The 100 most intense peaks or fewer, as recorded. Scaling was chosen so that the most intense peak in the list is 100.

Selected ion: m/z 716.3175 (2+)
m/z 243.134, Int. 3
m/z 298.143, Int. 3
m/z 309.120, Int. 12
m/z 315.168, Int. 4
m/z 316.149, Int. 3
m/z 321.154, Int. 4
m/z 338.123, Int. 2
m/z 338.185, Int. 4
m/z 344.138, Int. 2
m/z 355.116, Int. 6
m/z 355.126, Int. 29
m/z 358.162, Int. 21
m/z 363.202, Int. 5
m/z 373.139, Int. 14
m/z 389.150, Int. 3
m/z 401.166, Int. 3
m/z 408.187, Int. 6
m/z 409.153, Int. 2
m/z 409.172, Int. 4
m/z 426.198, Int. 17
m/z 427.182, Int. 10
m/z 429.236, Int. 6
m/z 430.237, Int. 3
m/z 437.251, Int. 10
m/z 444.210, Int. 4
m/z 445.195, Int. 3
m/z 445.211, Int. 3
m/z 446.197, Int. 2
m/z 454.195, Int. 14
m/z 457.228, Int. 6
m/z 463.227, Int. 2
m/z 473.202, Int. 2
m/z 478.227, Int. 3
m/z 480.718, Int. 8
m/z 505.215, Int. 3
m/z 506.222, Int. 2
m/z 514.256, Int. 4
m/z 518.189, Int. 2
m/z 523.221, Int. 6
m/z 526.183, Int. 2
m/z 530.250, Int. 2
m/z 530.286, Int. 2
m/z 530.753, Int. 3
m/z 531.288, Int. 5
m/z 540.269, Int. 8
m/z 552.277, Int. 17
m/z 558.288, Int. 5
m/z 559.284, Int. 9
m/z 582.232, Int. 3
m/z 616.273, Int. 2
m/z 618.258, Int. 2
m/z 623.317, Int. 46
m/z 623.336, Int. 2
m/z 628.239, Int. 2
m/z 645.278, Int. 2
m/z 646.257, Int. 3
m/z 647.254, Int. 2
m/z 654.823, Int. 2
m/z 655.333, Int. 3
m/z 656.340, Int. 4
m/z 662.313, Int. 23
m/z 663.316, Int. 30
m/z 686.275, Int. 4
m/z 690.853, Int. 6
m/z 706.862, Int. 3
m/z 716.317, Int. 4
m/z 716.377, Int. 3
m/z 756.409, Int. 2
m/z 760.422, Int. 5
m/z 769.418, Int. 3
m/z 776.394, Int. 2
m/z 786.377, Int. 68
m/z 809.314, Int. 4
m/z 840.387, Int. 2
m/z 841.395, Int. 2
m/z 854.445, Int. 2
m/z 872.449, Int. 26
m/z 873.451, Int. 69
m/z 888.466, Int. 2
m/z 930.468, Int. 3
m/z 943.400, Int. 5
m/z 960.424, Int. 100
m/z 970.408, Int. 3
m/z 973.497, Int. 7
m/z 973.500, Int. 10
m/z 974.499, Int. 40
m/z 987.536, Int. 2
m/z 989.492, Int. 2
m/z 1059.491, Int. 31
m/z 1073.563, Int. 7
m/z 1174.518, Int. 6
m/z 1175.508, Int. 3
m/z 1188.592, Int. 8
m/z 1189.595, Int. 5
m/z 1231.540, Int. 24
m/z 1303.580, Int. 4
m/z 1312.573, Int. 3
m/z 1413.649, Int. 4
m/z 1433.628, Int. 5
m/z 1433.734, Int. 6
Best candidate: EAGDVC[Propionamide]YADVYR, probability 99%
Mods: propionamide on C6 | Molecular formula: C61H90N16O22S | Cleavages seen: 9 of 11 | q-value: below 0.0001 | Protein match: Serine/arginine-rich splicing factor 1 (SRSF1, Q07955) | Position in protein: 143-154
Interpreted peaks:
321.154,y2-NH3
338.185,y2
355.126,b4-H2O
373.139,b4
389.150,DVC[Propionamide] internal
409.153,C[Propionamide]YA internal
437.251,y3
454.195,b5-H2O
480.718,y7^2
530.250,y8^2
552.277,y4
616.273,y10^2
618.258,a6
623.317,y5
628.239,b6-H2O
646.257,b6
716.317,precursor^2
786.377,y6
809.314,b7
943.400,y7-NH3
960.424,y7
1059.491,y8
1174.518,y9
1231.540,y10

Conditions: Species of origin: Homo sapiens. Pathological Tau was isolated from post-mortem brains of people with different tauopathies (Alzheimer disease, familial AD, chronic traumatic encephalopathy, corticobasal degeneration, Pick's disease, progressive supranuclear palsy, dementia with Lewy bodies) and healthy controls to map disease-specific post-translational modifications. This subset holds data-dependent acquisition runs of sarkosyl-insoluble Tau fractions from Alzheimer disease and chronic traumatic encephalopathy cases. Protein digestion was performed with trypsin. Spectra from timsTOF Pro.